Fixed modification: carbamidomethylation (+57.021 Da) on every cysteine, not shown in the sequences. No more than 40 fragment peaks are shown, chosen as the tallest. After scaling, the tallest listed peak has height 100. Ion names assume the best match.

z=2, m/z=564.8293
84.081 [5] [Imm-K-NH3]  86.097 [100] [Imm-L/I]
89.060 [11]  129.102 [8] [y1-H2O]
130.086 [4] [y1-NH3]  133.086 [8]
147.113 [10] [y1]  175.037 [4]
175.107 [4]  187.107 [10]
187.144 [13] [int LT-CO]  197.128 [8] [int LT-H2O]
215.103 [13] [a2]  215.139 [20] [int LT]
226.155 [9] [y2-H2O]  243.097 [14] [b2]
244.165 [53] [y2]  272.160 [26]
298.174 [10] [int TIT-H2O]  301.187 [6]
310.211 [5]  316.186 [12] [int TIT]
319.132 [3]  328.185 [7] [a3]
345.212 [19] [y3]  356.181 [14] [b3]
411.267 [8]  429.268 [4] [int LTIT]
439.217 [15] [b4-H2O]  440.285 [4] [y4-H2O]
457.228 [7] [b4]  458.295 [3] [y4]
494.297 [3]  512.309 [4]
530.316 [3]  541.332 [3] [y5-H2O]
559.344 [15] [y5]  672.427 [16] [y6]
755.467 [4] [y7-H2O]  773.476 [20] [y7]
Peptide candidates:
#1 (fo)-DVLTITLTPK: probable
Mods: formylation on the N-terminus | Precursor error: +0.2 ppm | Intensity explained: 81% | Cleavages seen: 8 of 9 | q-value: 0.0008 | Observed mass: 1127.644 Da

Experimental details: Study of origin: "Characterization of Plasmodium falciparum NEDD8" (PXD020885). Species: Saccharomyces cerevisiae. The sample: strain: BY4741; material: anti-HA immunoprecipitate of cell lysate; genotype: rub1 deletion expressing HA-tagged P. falciparum NEDD8; treatment: anti-HA immunoprecipitation; medium: YPD; extract: in-gel tryptic digest. The proteins had been digested by trypsin. Instrument: Q Exactive HF; fragmentation: HCD.